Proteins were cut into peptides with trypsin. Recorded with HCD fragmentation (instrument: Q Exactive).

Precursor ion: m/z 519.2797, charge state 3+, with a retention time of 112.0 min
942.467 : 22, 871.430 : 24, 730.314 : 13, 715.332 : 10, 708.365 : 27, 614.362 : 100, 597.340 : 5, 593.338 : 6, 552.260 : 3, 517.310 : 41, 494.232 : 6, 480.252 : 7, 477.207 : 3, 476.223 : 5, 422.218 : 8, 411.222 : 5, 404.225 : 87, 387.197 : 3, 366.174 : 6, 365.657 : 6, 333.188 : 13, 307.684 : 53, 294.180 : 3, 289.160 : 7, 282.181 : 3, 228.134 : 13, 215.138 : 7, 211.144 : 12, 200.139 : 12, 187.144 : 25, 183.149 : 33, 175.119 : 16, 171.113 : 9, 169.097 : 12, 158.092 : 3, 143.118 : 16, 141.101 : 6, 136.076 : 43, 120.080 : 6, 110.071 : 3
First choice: TIAH(+57.02)LDYAPIATGR
How sure: moderate
Close rivals: (+57.02)-TIAHLDYAPIATGR [very low]
The fragments leave the site open.
Peak assignments for the first candidate: 175.119 y1 | 333.188 y3 | 404.225 y4 | 517.310 y5 | 614.362 y6 | 307.684 y6^2+ | 215.138 b2 | 480.252 b4 | 593.338 b5 | 708.365 b6 | 871.430 b7 | 942.467 b8 | 158.092 y1-NH3 | 387.197 y4-NH3 | 597.340 y6-NH3 | 187.144 a2 | 141.101 internal AP-CO | 169.097 internal AP | 183.149 internal PI-CO | 211.144 internal PI | 282.181 internal API | 494.232 internal AH(+57.02)LD | 110.071 imm H | 136.076 imm Y